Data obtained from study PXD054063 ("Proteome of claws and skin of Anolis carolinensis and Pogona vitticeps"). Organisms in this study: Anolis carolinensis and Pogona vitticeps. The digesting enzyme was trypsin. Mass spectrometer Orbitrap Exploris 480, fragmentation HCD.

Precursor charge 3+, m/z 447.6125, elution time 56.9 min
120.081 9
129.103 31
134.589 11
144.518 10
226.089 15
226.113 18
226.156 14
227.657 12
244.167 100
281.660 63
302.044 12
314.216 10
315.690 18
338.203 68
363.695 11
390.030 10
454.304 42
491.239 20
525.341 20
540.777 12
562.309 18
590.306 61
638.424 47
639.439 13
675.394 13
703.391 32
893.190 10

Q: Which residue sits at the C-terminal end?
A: Lysine, written K.

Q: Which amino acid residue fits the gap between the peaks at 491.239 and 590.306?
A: Between the peaks lies a gap of 99.067, matching valine (V), for which the residue mass is 99.068.

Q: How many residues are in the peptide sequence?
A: 12 residues long.

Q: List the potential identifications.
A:
#1 GYRNVIIAPLPK - 90%

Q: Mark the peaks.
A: 244.167 [y2], 590.306 [b5], 638.424 [y6], 454.304 [y4], 703.391 [b6], 129.103 [y1-H2O], 525.341 [y5], 491.239 [b4], 562.309 [a5], 226.156 [y2-H2O], 675.394 [a6], 227.657 [y4²⁺]